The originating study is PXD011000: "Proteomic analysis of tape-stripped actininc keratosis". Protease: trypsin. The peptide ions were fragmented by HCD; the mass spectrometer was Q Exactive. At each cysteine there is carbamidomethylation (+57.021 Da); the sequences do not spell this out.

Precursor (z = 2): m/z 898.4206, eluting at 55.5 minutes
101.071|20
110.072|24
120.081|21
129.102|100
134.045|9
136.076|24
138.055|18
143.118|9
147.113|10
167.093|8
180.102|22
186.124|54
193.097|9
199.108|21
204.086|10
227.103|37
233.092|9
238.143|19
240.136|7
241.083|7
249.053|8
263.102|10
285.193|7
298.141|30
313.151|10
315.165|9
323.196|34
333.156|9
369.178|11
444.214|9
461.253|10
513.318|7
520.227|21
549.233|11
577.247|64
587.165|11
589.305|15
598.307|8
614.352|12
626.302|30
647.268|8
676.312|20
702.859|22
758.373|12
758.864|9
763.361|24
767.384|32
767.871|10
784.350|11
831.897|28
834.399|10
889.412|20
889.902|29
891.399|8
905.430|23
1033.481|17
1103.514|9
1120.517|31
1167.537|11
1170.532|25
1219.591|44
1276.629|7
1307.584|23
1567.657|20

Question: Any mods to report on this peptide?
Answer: Modifications to report: none.

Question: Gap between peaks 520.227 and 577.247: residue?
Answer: The spacing of 57.020 matches glycine (G), whose residue mass is 57.021.

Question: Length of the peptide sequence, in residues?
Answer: 17 residues long.

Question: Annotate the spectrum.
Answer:
577.25	y5+
186.12	internal-GK
1219.59	b12+
767.38	b15++
1120.52	b11+
626.30	b6+
889.90	parent-NH3++
831.90	b16++
1170.53	y11+
110.07	immonium H
763.36	b7+
905.43	b9+
1307.58	y12+
702.86	b14++
120.08	immonium F
520.23	y4+
101.07	immonium Q
889.41	parent-H2O++
676.31	y6+
1033.48	y10+
758.37	b15-H2O++
834.40	b8+
444.21	b9-H2O++
1103.51	b11-NH3+
134.05	y1+
315.17	internal-SQV
758.86	b15-NH3++
333.16	b3+
598.31	a6+
891.40	y8+
1276.63	b13+
285.19	internal-VGK

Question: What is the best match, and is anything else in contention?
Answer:
- FGQGVHHAASQVGKEED [99%]

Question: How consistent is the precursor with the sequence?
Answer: The calculated m/z comes out at 898.4215, for an error of -1.0 ppm.

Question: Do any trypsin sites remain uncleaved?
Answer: Cleavage was missed after K14, for a total of 1.

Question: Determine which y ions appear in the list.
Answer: y1, y4, y5, y6, y8, y10, y11 and y12.

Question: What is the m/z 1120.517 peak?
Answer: m/z: 1120.517 | Ion: b11+ | Description: the first 11 residues (FGQGVHHAASQ), charge 1+